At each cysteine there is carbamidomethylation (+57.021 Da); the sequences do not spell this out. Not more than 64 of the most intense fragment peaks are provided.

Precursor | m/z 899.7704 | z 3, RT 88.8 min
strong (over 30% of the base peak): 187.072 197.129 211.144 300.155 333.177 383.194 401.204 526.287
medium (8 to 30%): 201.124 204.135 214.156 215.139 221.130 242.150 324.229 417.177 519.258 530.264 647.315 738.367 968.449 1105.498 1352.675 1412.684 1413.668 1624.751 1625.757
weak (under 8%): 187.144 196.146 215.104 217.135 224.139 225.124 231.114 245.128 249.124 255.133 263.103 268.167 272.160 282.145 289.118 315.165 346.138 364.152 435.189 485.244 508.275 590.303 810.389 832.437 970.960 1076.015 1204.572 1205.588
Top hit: DALTFPLLSDPDHAVHSAYGAWGEK
Match confidence: near certain, 99%
Not ruled out: -
Mods: none
Calculated monoisotopic mass: 2696.2871 Da
Mass error: +0.8 ppm
Matched intensity: 78%
Backbone bonds with an ion: 12 of 24
What each peak is: 383.19 b4-H2O+ | 187.07 b2+ | 401.20 b4+ | 300.16 b3+ | 197.13 int. LT-H2O | 211.14 int. PL | 333.18 y3+ | 526.29 int. PLLSD | 1625.76 y15+ M+1 | 1105.50 y10+ | 1624.75 y15+ | 530.26 b5-H2O+ | 519.26 y4+ | 324.23 int. PLL | 647.32 y6+ | 968.45 y9+ | 215.14 int. LT | 221.13 int. TF-CO | 738.37 b14-H2O++ | 1412.68 y13+ | 201.12 int. LS | 272.16 a3+ | 249.12 int. TF | 282.15 b3-H2O+ | 1204.57 y11+ | 810.39 y7+ | 315.17 y3-H2O+ | 245.13 int. FP | 231.11 int. TF-H2O | 187.14 int. LT-CO | 217.14 int. FP-CO

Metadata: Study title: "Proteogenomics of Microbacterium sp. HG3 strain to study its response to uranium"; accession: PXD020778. The sample comes from Microbacterium sp. Sample conditions: strain: HG3. The protein sample was treated with trypsin for digestion. Spectrometer: Q Exactive HF.